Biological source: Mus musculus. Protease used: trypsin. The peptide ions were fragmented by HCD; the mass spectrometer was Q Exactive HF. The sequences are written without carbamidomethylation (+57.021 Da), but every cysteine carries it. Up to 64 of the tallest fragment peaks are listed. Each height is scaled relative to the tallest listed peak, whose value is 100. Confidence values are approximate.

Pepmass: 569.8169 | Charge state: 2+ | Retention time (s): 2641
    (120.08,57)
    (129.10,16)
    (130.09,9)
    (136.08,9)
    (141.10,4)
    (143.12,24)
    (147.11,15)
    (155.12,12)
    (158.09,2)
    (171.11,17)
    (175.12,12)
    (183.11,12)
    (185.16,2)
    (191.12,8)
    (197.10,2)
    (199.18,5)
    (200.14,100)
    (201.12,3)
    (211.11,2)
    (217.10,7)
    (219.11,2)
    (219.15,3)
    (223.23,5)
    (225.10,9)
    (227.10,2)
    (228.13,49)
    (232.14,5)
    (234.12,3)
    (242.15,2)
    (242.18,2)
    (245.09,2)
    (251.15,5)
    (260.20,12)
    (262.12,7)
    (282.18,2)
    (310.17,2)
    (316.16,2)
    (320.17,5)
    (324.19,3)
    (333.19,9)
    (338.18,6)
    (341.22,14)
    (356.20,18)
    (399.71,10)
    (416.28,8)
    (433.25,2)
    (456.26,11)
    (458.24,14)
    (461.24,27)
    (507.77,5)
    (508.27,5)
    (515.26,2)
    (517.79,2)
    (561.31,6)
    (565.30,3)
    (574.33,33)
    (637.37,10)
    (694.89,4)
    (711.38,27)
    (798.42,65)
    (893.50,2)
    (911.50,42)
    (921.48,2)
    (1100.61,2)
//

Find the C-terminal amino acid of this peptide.
R, arginine.

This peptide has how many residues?
Length: 10 residues.

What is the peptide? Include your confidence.
NLLSHLQTGR
ID confidence: 99%

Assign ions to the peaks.
y(1)-NH3 158.09, y(1) 175.12, internal LS-H2O 183.11, internal SH-CO 197.10, a(2) 200.14, internal LS 201.12, b(2)-NH3 211.11, internal SH 225.10, b(2) 228.13, y(2) 232.14, internal LQ 242.15, internal HL 251.15, y(3)-NH3 316.16, internal LSH-H2O 320.17, b(3)-NH3 324.19, y(3) 333.19, internal LSH 338.18, b(3) 341.22, y(6)++ 356.20, y(7)++ 399.71, y(8)++ 456.26, y(4) 461.24, precursor-NH3++ 561.31, y(5) 574.33, y(6) 711.38, y(7) 798.42, y(8)-H2O 893.50, y(8) 911.50

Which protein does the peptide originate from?
Midasin (Mdn1, A2ANY6), residues 3261 to 3270.

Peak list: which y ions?
y1, y2, y3, y4, y5, y6, y7 and y8.

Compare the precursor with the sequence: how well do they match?
m/z (calc) = 569.8200; error = -5.4 ppm.